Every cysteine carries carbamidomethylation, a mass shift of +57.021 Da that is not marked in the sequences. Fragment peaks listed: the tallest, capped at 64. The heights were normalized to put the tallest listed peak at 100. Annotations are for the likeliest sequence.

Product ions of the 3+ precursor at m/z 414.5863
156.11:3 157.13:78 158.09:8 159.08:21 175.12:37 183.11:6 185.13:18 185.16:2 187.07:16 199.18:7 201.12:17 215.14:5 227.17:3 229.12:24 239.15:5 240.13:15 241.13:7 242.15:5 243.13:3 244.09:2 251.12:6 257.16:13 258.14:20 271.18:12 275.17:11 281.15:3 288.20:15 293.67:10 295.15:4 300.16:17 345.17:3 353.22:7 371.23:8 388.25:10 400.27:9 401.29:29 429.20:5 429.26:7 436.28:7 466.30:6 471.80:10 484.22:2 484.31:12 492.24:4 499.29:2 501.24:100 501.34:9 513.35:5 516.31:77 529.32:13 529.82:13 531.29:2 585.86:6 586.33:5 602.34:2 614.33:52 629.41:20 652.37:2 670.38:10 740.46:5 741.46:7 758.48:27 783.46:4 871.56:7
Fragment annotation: 275.17 y2, 388.25 y3, 501.34 y4, 758.48 y6, 871.56 y7, 436.28 y7²⁺, 471.80 y8²⁺, 529.32 y9²⁺, 585.86 y10²⁺, 185.13 b2, 300.16 b3, 257.16 y2-H2O, 258.14 y2-NH3, 371.23 y3-NH3, 484.31 y4-NH3, 740.46 y6-H2O, 741.46 y6-NH3, 157.13 a2, 429.20 int. DAIE, 529.82 y9²⁺ 13C
Top candidate: ALDAIEKLIQK
Estimated probability: 99%
PTMs: none
Molecular formula: C56H100N14O17
Calculated monoisotopic mass: 1240.7391 Da
Mass error: -1.6 ppm
Matched intensity: 34%
Backbone bonds with an ion: 8 of 10
Protein: DEAD-box ATP-dependent RNA helicase RhpA (rhlE, Q5LTH1)
Residues the ladder does not order: E6-K7, Q10-K11
Likely co-fragmented peptide: TRQDLIDLLR [z=3] - 175.12 y1, 288.20 y2, 401.29 y3, 501.24 b4, 516.31 y4, 614.33 b5

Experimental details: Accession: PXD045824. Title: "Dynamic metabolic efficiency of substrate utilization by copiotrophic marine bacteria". Organisms in this study: Alteromonas macleodii and Ruegeria pomeroyi DSS-3. Digestion protease: trypsin. The experiment used Orbitrap Fusion as its mass spectrometer.